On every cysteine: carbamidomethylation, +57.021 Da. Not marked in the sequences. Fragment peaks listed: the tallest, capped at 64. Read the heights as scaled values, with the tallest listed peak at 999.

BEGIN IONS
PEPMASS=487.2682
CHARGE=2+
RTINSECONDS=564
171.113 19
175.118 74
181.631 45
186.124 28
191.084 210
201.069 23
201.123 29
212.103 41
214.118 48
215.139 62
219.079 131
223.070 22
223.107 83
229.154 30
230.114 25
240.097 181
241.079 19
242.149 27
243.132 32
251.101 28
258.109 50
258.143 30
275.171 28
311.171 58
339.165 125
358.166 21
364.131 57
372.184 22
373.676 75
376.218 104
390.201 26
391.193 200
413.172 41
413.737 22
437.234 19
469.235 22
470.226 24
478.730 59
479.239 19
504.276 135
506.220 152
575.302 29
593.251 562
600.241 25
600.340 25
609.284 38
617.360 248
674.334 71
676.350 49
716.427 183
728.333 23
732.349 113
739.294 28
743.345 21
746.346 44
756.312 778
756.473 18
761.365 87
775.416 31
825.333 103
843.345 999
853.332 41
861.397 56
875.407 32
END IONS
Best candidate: EQVLQTQK (confidence 0.99)
Modifications: none; Molecular formula: C41H72N12O15; Mass error: -2.2 ppm; Share of listed intensity explained: 19%; Protein match: SAGA complex subunit SPT3 (SPT3, P06844); Order not shown by the fragments: E1-Q2, Q7-K8
Peaks accounted for:
mz,ion
230.114,a2
240.097,b2-H2O
241.079,b2-NH3
258.109,b2
258.143,y2-NH3
275.171,y2
339.165,b3-H2O
376.218,y3
413.737,y7-H2O(2+)
504.276,y4
600.340,y5-NH3
617.360,y5
716.427,y6

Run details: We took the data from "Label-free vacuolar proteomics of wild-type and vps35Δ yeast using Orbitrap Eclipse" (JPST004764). The material is from Saccharomyces cerevisiae. Sample conditions: strain: BY4741; material: isolated vacuoles; genotype: vps35 deletion; time: stationary phase. Enzyme: trypsin. Mass spectrometer Orbitrap Eclipse, fragmentation HCD.